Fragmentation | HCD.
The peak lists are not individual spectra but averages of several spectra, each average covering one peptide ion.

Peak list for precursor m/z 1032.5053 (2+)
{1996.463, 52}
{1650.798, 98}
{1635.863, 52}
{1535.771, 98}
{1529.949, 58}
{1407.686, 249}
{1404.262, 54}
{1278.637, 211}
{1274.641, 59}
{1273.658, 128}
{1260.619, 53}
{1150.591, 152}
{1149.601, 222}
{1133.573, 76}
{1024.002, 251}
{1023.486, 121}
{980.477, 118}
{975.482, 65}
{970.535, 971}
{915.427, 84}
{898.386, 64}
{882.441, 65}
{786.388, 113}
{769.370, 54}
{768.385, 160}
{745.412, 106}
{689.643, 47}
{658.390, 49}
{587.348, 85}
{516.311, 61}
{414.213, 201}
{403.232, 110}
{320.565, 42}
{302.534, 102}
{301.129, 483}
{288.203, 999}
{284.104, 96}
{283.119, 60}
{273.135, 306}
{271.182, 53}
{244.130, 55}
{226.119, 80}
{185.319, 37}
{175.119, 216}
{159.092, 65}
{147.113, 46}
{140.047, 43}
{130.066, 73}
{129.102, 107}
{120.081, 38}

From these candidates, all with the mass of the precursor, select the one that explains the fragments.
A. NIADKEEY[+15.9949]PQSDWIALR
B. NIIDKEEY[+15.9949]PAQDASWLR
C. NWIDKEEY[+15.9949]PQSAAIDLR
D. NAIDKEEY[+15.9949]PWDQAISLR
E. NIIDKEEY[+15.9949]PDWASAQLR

The peptide is NWIDKEEY[+15.9949]PQSAAIDLR (C).

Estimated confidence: very high
Peak identities: 175.119 -> y1; 288.203 -> y2; 403.232 -> y3; 516.311 -> y4; 587.348 -> y5; 658.390 -> y6; 745.412 -> y7; 970.535 -> y9; 1149.601 -> y10; 1278.637 -> y11; 1407.686 -> y12; 1535.771 -> y13; 768.385 -> y13^2; 1650.798 -> y14; 882.441 -> y15^2; 975.482 -> y16^2; 301.129 -> b2; 414.213 -> b3; 786.388 -> b6; 915.427 -> b7; 271.182 -> y2-NH3; 1260.619 -> y11-H2O; 283.119 -> b2-H2O; 284.104 -> b2-NH3; 769.370 -> b6-NH3; 898.386 -> b7-NH3; 273.135 -> a2; 1023.486 -> precursor-H2O^2; 1024.002 -> precursor-NH3^2; 226.119 -> internal PQ; 244.130 -> internal DK; 159.092 -> imm W; 1150.591 -> y10 13C